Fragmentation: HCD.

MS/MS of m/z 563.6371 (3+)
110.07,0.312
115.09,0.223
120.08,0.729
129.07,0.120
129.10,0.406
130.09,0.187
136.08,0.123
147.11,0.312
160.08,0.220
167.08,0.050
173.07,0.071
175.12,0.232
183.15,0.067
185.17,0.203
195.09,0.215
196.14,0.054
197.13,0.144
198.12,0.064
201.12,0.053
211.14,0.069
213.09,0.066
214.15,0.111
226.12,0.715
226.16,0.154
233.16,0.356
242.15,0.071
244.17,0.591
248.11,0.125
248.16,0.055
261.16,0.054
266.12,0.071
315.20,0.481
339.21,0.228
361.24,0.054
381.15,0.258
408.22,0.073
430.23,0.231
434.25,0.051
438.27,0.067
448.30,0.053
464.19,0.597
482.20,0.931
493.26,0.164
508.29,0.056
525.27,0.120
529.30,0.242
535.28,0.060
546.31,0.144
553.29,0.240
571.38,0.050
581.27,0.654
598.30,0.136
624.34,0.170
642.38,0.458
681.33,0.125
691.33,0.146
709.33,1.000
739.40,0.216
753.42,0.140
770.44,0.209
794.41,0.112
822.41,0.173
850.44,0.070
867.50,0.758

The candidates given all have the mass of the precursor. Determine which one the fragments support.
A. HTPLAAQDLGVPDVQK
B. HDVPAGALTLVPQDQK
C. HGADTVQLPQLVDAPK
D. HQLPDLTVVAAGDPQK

Answer: C
Compare the matched b and y ions: 1 for A, 1 for B, 16 for C and 3 for D.

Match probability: 0.99
Assigned peaks: imm. H at 110.07 | internal GA at 129.07 | y1-H2O at 129.10 | y1-NH3 at 130.09 | y1 at 147.11 | internal LP-CO at 183.15 | b2 at 195.09 | internal PQ-CO at 198.12 | internal TV at 201.12 | internal LP at 211.14 | internal QL-CO at 214.15 | internal PQ at 226.12 | y2-H2O at 226.16 | internal QL at 242.15 | y2 at 244.17 | b3-H2O at 248.11 | b3 at 266.12 | y3 at 315.20 | internal QLP at 339.21 | b4 at 381.15 | y4 at 430.23 | y8^2+ at 434.25 | internal VQLP at 438.27 | b5-H2O at 464.19 | b5 at 482.20 | y5 at 529.30 | y10-NH3^2+ at 546.31 | b6 at 581.27 | internal PQLVDA at 624.34 | y6 at 642.38 | a7 at 681.33 | b7 at 709.33 | y14-NH3^2+ at 739.40 | y7-NH3 at 753.42 | y7 at 770.44 | a8 at 794.41 | b8 at 822.41 | y8 at 867.50